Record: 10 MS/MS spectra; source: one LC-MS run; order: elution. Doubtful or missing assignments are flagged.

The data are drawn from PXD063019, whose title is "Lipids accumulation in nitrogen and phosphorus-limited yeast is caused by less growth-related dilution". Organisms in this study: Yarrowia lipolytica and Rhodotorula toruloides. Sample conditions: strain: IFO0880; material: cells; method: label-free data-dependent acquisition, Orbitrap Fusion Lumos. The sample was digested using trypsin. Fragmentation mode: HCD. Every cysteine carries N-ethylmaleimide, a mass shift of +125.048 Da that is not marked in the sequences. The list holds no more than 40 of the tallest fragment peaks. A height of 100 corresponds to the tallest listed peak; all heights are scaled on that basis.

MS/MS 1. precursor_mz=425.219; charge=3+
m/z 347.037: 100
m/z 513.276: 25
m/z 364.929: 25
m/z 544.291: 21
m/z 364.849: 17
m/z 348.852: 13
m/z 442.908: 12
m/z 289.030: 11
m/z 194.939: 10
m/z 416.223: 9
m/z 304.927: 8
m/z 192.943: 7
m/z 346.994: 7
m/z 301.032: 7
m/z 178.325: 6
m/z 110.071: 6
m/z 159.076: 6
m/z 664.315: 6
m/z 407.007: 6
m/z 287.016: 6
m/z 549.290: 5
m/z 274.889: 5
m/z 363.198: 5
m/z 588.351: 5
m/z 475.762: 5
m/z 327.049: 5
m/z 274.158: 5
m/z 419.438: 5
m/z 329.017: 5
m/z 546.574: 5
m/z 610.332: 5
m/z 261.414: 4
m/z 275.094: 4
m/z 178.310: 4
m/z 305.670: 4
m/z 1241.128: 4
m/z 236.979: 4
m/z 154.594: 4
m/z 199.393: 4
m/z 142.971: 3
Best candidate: DAHRPSPPSGPR
Certainty: highly likely, 90%
Close rivals: none in contention
Theoretical neutral mass: 1272.6323 Da
Bonds covered: 5 of 11
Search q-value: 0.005
Protein's organism: Rhodotorula toruloides
Annotated peaks:
* 110.07 = imm. H
* 159.08 = a2
* 305.67 = y6++
* 363.20 = y10+++
* 416.22 = y4
* 475.76 = y9++
* 513.28 = y5
* 544.29 = y10++
* 610.33 = y6
* 664.32 = b6

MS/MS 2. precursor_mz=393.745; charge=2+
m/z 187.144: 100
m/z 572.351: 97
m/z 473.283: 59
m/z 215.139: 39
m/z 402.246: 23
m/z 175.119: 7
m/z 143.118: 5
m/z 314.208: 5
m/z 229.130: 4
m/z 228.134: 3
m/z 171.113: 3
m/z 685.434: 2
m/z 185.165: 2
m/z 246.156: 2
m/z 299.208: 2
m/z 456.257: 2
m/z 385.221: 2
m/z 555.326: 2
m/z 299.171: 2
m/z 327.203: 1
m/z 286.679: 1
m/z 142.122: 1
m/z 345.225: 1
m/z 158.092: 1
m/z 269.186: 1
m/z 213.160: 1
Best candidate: TLVAGVAR
Certainty: almost certain, 99%
Close rivals: none in contention
Theoretical neutral mass: 785.4759 Da
Bonds covered: 7 of 7
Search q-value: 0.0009
Annotated peaks:
* 143.12 = int(VA-CO)
* 158.09 = y1-NH3
* 171.11 = int(VA)
* 175.12 = y1
* 185.17 = int(LV-CO)
* 187.14 = a2
* 213.16 = int(LV)
* 215.14 = b2
* 228.13 = int(VAG)
* 229.13 = y2-NH3
* 246.16 = y2
* 286.68 = y6++
* 299.17 = int(AGVA)
* 314.21 = b3
* 327.20 = int(VAGV)
* 345.23 = y3
* 385.22 = y4-NH3
* 402.25 = y4
* 456.26 = y5-NH3
* 473.28 = y5
* 555.33 = y6-NH3
* 572.35 = y6
* 685.43 = y7

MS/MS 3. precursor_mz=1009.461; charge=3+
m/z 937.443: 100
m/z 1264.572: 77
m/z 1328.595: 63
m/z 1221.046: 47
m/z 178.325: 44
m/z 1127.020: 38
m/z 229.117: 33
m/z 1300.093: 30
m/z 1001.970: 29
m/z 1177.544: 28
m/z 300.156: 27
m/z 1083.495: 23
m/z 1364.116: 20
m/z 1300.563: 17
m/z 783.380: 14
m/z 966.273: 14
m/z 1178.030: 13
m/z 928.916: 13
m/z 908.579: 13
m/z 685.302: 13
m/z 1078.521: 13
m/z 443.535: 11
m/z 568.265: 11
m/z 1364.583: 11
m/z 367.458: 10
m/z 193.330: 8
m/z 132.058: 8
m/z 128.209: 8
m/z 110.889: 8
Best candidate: VEAAGASSTSYEPWQQQQSHAHSAGGAAGR
Certainty: highly likely, 90%
Close rivals: none in contention
Theoretical neutral mass: 3025.3663 Da
Bonds covered: 13 of 29
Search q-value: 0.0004
Annotated peaks:
* 229.12 = b2
* 300.16 = b3
* 568.27 = b7-H2O
* 783.38 = y9
* 928.92 = y18-NH3++
* 937.44 = y18++
* 1001.97 = y19++
* 1078.52 = y12
* 1083.50 = y20++
* 1127.02 = y21++
* 1177.54 = y22++
* 1221.05 = y23++
* 1264.57 = y24++
* 1300.09 = y25++
* 1328.60 = y26++
* 1364.12 = y27++

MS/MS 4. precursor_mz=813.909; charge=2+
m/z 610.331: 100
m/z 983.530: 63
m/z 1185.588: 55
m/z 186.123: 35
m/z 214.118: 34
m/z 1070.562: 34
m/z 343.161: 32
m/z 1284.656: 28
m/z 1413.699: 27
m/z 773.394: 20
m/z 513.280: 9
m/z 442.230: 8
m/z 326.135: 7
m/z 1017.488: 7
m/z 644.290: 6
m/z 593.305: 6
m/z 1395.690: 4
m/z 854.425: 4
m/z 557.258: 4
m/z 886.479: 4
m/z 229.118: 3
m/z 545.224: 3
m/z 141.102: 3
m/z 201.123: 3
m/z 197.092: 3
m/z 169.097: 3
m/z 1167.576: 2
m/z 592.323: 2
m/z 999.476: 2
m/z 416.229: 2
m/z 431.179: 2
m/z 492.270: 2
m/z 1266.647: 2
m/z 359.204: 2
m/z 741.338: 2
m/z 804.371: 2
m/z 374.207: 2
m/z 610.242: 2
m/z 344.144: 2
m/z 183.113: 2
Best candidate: NVEVDSPIYPPGPSR
Certainty: almost certain, 99%
Close rivals: none in contention
Theoretical neutral mass: 1625.8049 Da
Bonds covered: 11 of 14
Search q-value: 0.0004
Protein's organism: Rhodotorula toruloides
Annotated peaks:
* 186.12 = a2
* 197.09 = b2-NH3
* 201.12 = int(VE-CO)
* 214.12 = b2
* 229.12 = int(VE)
* 326.14 = b3-NH3
* 343.16 = b3
* 344.14 = int(EVD)
* 359.20 = y3
* 374.21 = int(PIY)
* 416.23 = y4
* 431.18 = int(EVDS)
* 442.23 = b4
* 492.27 = y9++
* 513.28 = y5
* 557.26 = b5
* 592.32 = y6-H2O
* 610.33 = y6
* 644.29 = b6
* 741.34 = b7
* 773.39 = y7
* 854.43 = b8
* 886.48 = y8
* 983.53 = y9
* 999.48 = b9-H2O
* 1017.49 = b9
* 1070.56 = y10
* 1167.58 = y11-H2O
* 1185.59 = y11
* 1266.65 = y12-H2O
* 1284.66 = y12
* 1395.69 = y13-H2O
* 1413.70 = y13

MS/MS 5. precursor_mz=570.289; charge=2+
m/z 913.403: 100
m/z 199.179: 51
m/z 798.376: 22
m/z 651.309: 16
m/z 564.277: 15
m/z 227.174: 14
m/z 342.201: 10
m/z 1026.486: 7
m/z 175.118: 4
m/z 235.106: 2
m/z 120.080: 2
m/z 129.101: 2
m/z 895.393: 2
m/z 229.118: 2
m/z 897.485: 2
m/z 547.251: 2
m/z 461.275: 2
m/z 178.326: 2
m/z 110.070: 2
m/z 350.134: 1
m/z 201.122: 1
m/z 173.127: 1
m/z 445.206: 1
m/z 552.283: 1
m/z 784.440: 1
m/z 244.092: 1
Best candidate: LIDFSPYER
Certainty: almost certain, 99%
Close rivals: none in contention
Theoretical neutral mass: 1138.5659 Da
Bonds covered: 6 of 8
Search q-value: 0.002
Protein's organism: Rhodotorula toruloides
Annotated peaks:
* 120.08 = imm. F
* 175.12 = y1
* 199.18 = a2
* 201.12 = int(ID-CO)
* 227.17 = b2
* 229.12 = int(ID)
* 235.11 = int(FS)
* 342.20 = b3
* 350.13 = int(DFS)
* 547.25 = y4-NH3
* 564.28 = y4
* 651.31 = y5
* 798.38 = y6
* 895.39 = y7-H2O
* 913.40 = y7
* 1026.49 = y8

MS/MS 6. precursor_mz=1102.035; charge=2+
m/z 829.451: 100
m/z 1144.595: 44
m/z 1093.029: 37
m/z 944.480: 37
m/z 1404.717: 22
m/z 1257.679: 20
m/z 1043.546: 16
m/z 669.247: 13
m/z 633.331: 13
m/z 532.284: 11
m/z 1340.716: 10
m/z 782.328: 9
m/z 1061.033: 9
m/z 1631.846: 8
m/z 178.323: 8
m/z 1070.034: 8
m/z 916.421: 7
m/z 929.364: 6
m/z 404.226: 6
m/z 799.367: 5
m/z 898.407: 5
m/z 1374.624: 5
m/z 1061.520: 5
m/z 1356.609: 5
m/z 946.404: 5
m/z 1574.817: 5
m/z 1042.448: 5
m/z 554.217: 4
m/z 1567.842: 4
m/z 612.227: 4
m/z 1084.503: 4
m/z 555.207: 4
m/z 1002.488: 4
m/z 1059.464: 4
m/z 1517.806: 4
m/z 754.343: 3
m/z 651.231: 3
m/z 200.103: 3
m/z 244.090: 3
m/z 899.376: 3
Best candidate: QAEGGEGGIM[+15.9949]ITVDPVTGAQTR
Certainty: almost certain, 99%
Close rivals: none in contention
Theoretical neutral mass: 2202.0587 Da
Bonds covered: 13 of 21
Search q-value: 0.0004
Annotated peaks:
* 200.10 = b2
* 404.23 = y3
* 532.28 = y5
* 554.22 = b6-H2O
* 555.21 = b6-NH3
* 612.23 = b7-NH3
* 633.33 = y6
* 669.25 = b8-NH3
* 782.33 = b9-NH3
* 799.37 = b9
* 829.45 = y8
* 929.36 = b10-NH3
* 944.48 = y9
* 946.40 = b10
* 1002.49 = y20++
* 1042.45 = b11-NH3
* 1043.55 = y10
* 1070.03 = parent-CH4SO++
* 1093.03 = parent-H2O++
* 1144.60 = y11
* 1257.68 = y12
* 1340.72 = y13-CH4SO
* 1356.61 = b14-H2O
* 1374.62 = b14
* 1404.72 = y13
* 1517.81 = y14
* 1567.84 = y16-CH4SO
* 1574.82 = y15
* 1631.85 = y16

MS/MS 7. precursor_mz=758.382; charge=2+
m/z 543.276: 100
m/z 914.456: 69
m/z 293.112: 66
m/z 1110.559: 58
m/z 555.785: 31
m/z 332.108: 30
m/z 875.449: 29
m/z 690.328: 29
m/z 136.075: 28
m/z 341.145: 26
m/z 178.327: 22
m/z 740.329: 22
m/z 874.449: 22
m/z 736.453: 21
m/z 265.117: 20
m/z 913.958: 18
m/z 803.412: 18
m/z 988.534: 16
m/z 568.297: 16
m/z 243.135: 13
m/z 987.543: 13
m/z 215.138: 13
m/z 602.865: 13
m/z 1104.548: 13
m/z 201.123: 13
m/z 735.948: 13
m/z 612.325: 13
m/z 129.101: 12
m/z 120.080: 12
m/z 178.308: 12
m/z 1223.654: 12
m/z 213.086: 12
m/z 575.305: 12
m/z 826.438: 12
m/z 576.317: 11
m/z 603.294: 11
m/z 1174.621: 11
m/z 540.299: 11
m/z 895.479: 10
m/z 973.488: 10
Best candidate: YEIPEDLIPPDSK
Certainty: highly likely, 90%
Close rivals: none in contention
Theoretical neutral mass: 1514.7504 Da
Bonds covered: 3 of 12
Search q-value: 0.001
Annotated peaks:
* 129.10 = y1-H2O
* 136.08 = imm. Y
* 265.12 = a2
* 293.11 = b2
* 543.28 = y5
* 555.79 = y10++
* 568.30 = int(PEDLI)
* 612.33 = y11++
* 973.49 = b8
* 1110.56 = y10
* 1223.65 = y11

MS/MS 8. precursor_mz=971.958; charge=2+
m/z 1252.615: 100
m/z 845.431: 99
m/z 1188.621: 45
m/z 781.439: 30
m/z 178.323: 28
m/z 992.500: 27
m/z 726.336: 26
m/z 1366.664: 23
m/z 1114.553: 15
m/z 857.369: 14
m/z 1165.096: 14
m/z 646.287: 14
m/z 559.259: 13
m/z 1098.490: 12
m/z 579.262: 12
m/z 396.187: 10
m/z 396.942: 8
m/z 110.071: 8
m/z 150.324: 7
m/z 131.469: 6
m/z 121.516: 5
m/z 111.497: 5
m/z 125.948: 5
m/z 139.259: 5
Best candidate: EGLNYNPYFPGGAIGM[+15.9949]AR
Certainty: about even, 60%
Close rivals: none in contention
Annotated peaks:
* 396.19 = b4-H2O
* 845.43 = y9
* 992.50 = y10
* 1098.49 = b9
* 1188.62 = y12-CH4SO
* 1252.62 = y12
* 1366.66 = y13

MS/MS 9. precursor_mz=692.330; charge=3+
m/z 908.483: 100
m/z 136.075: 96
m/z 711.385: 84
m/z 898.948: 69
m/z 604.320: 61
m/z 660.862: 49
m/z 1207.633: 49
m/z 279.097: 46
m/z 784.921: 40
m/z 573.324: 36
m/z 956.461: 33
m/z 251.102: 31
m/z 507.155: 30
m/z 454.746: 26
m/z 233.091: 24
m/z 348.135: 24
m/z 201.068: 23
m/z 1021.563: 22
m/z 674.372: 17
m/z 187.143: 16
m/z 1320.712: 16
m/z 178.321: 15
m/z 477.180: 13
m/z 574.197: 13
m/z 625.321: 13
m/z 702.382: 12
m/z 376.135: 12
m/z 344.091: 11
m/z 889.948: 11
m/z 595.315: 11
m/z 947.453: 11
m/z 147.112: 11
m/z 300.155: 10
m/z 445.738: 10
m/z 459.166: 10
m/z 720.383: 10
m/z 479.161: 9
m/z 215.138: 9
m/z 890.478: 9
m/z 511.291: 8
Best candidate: YDCFTIGELPHTPSLEK
Certainty: almost certain, 99%
Close rivals: none in contention
Theoretical neutral mass: 2073.9717 Da
Bonds covered: 11 of 16
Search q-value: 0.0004
Annotated peaks:
* 136.08 = imm. Y
* 147.11 = y1
* 187.14 = int(TI-CO)
* 215.14 = int(TI)
* 251.10 = a2
* 279.10 = b2
* 300.16 = int(IGE)
* 344.09 = int(DC)
* 348.14 = int(CF-CO)
* 376.14 = int(CF)
* 445.74 = y8-H2O++
* 454.75 = y8++
* 459.17 = int(CFT-H2O)
* 477.18 = int(CFT)
* 479.16 = a3
* 507.16 = b3
* 511.29 = y9++
* 573.32 = y5
* 595.32 = y11-H2O++
* 604.32 = y11++
* 660.86 = y12++
* 674.37 = y6
* 702.38 = y13-H2O++
* 711.39 = y13++
* 784.92 = y14++
* 889.95 = y15-H2O++
* 890.48 = y8-H2O
* 898.95 = y15++
* 908.48 = y8
* 947.45 = y16-H2O++
* 956.46 = y16++
* 1021.56 = y9
* 1207.63 = y11
* 1320.71 = y12

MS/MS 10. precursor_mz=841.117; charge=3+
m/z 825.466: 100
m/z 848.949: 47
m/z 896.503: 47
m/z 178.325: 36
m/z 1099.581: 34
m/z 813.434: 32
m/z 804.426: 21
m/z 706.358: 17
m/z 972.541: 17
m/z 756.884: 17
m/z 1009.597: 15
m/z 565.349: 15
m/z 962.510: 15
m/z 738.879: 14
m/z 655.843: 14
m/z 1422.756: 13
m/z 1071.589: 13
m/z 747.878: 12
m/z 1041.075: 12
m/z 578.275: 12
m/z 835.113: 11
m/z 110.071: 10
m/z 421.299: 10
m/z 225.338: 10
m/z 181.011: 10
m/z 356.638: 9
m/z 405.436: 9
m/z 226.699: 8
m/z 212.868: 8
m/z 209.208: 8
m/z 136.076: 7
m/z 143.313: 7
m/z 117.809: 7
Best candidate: CLVHITLGHPNTTLAPYPPPVR
Certainty: highly likely, 90%
Close rivals: none in contention
Theoretical neutral mass: 2520.3311 Da
Bonds covered: 10 of 21
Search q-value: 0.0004
Annotated peaks:
* 110.07 = imm. H
* 136.08 = imm. Y
* 565.35 = y5
* 578.28 = b4
* 655.84 = b11++
* 706.36 = b12++
* 747.88 = b13-H2O++
* 756.88 = b13++
* 804.43 = b14-H2O++
* 813.43 = b14++
* 825.47 = y7
* 835.11 = parent-H2O+++
* 848.95 = b15++
* 896.50 = y8
* 962.51 = b8
* 972.54 = y18++
* 1009.60 = y9
* 1041.08 = y19++
* 1071.59 = a9
* 1099.58 = b9
* 1422.76 = y13